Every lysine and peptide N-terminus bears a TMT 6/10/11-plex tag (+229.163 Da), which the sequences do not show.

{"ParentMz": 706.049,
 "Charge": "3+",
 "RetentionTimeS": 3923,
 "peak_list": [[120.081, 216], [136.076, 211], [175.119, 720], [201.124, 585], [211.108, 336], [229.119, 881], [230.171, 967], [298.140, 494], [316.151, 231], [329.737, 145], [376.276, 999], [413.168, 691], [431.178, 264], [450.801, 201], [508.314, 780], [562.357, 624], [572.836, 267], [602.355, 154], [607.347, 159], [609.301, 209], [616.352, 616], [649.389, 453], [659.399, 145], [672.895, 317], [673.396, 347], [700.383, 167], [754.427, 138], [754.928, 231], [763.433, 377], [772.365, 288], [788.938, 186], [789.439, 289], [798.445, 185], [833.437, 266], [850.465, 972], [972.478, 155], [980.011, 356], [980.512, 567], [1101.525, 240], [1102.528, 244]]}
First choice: AKLEDESIYSFAER (confidence 99%)
PTMs: only the fixed ones
Chemical formula: C89[13C]8H152N20[15N]2O30
Monoisotopic mass: 2115.1254 Da
Explained intensity: 45%
Bond coverage: 8 of 13
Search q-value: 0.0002
Taxon: Drosophila melanogaster
Measured neutral mass: 2115.125 Da
Order not shown by the fragments: A1-K2, L3-E4, S10-E13
Fragment annotation:
* 120.081 = imm(F)
* 136.076 = imm(Y)
* 175.119 = y1
* 230.171 = whole tag
* 329.737 = b2^2
* 450.801 = b4^2
* 508.314 = b5^2
* 572.836 = b6^2
* 607.347 = b7-H2O^2
* 609.301 = y5
* 616.352 = b7^2
* 672.895 = b8^2
* 673.396 = b8^2 isotope
* 700.383 = p-NH3^3
* 754.427 = b9^2
* 754.928 = b9^2 isotope
* 772.365 = y6
* 788.938 = b10-H2O^2
* 789.439 = b10-H2O^2 isotope
* 972.478 = y8
* 1101.525 = y9
* 1102.528 = y9 isotope

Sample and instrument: The specimen is from Drosophila melanogaster. Experimental condition: run type: fraction series; strain: w1118; material: thorax (skeletal muscle), male; mixed conditions: age 1 week and 8 weeks; fraction: 15. The protease used was trypsin. The measurements used Orbitrap Fusion as the mass spectrometer and HCD for fragmentation.